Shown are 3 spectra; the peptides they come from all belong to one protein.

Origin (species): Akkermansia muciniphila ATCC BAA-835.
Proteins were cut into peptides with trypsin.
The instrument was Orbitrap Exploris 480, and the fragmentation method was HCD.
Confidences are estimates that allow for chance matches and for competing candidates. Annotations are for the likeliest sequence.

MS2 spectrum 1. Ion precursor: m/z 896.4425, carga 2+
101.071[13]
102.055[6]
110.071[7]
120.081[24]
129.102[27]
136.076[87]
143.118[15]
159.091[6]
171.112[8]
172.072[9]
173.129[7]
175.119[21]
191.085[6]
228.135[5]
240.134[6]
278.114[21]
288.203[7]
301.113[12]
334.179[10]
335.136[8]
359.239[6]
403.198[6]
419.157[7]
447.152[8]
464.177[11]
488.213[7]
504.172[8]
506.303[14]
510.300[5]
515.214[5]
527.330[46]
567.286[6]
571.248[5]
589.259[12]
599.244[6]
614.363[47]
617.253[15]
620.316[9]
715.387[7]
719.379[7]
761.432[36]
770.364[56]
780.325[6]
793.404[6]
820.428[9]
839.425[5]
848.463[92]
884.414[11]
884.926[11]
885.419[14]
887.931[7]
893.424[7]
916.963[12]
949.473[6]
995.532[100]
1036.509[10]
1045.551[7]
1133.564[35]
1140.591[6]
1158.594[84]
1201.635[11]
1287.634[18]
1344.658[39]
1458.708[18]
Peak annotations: [(102.06, "Imm-E"), (120.08, "Imm-F"), (136.08, "Imm-Y"), (143.12, "a2"), (171.11, "b2"), (172.07, "internal-NG"), (175.12, "y1"), (240.13, "internal-PAA"), (278.11, "internal-YN"), (288.20, "y2"), (301.11, "internal-NGE"), (334.18, "b3"), (335.14, "internal-YNG"), (359.24, "y3"), (403.20, "internal-FSPA"), (464.18, "internal-YNGE"), (488.21, "b5-17"), (510.30, "y5-17"), (527.33, "y5"), (614.36, "y6"), (617.25, "b6-17"), (761.43, "y7"), (780.33, "b7-17"), (848.46, "y8"), (887.93, "precursor-17(2+)"), (995.53, "y9"), (1140.59, "y10-18"), (1158.59, "y10"), (1287.63, "y11"), (1344.66, "y12"), (1458.71, "y13")]
ID: GLYNGEYFSFSPAALR
Confidence: 99%

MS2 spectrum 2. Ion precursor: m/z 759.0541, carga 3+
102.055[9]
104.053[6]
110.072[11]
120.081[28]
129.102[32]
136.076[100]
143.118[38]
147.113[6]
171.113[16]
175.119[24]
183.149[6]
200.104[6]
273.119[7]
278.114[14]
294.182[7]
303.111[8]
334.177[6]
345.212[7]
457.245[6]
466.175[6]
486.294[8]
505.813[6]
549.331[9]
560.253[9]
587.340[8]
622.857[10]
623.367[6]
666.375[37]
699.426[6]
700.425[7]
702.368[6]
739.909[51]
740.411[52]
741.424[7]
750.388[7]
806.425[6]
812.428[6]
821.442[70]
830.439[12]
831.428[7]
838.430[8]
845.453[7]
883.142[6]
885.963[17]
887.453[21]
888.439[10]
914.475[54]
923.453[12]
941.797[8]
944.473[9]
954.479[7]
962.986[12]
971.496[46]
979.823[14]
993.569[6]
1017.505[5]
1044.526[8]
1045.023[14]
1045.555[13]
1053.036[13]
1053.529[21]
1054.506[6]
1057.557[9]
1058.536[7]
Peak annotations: [(102.06, "Imm-E"), (120.08, "Imm-F"), (136.08, "Imm-Y"), (143.12, "a2"), (171.11, "b2"), (175.12, "y1"), (273.12, "y2-17"), (278.11, "internal-YN"), (334.18, "b3"), (505.81, "y9(2+)"), (549.33, "y10(2+)"), (622.86, "y11(2+)"), (666.38, "y12(2+)"), (739.91, "y13(2+)"), (740.41, "y13(2+) M+1"), (821.44, "y14(2+)"), (885.96, "y15(2+)"), (914.48, "y16(2+)"), (962.99, "y17-17(2+)"), (971.50, "y17(2+)"), (1053.04, "y18(2+)"), (1053.53, "y18(2+) M+1")]
ID: GLYNGEYFSFSPAALRVLDR
Confidence: 99%
Probable co-eluting peptide: MNKVLIPTKLSDVAANTLKTAGYEVIQDADTPLEK (5+, m/z 758.21): y1 147.11, y4 486.29, y5 587.34, b6 699.43, y6 702.37

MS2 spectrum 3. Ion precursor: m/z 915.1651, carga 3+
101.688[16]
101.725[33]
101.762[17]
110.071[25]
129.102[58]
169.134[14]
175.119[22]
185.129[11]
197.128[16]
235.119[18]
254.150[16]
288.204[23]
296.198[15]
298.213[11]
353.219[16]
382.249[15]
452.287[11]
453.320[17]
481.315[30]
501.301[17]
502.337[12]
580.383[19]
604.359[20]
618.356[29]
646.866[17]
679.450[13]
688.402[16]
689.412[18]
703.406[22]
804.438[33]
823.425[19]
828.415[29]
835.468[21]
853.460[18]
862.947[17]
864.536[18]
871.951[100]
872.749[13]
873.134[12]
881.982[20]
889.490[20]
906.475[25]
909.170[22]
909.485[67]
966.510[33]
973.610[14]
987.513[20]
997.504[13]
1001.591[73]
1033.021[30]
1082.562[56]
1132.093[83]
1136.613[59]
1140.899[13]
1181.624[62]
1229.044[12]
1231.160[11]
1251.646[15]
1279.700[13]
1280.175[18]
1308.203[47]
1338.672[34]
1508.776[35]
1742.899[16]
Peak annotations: [(110.07, "Imm-H"), (169.13, "internal-PV-28"), (175.12, "y1"), (197.13, "internal-PV"), (235.12, "internal-HP"), (254.15, "internal-GPV"), (296.20, "internal-PVV"), (298.21, "internal-VVV"), (353.22, "internal-GPVV"), (382.25, "b4"), (453.32, "a5"), (481.32, "b5"), (501.30, "b10(2+)"), (502.34, "y4"), (580.38, "b6"), (618.36, "b12(2+)"), (646.87, "b13(2+)"), (679.45, "b7"), (688.40, "y6"), (703.41, "b14(2+)"), (804.44, "b16(2+)"), (823.43, "y15(2+)"), (835.47, "y7"), (853.46, "y24(3+)"), (862.95, "y16-18(2+)"), (864.54, "b9"), (871.95, "y16(2+)"), (889.49, "b18(2+)"), (909.17, "precursor-18(3+)"), (909.49, "precursor-17(3+)"), (966.51, "y8"), (997.50, "y18(2+)"), (1001.59, "b10"), (1033.02, "y19(2+)"), (1082.56, "y20(2+)"), (1132.09, "y21(2+)"), (1136.61, "y10"), (1181.62, "y22(2+)"), (1231.16, "y23(2+)"), (1251.65, "y11"), (1279.70, "y24(2+)"), (1308.20, "y25(2+)"), (1338.67, "y12"), (1508.78, "y14"), (1742.90, "y16")]
ID: KGPVVVVANHPHGLSDGIMFGELLTR
Confidence: 99%

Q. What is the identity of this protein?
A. Phospholipid/glycerol acyltransferase (Amuc_0593, B2UPF3).

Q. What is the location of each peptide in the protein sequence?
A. KGPVVVVANHPHGLSDGIMFGELLTR (83-108), GLYNGEYFSFSPAALR (406-421), GLYNGEYFSFSPAALRVLDR (406-425).

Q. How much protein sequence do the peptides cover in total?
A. 8% of the protein: 46 of 613 residues.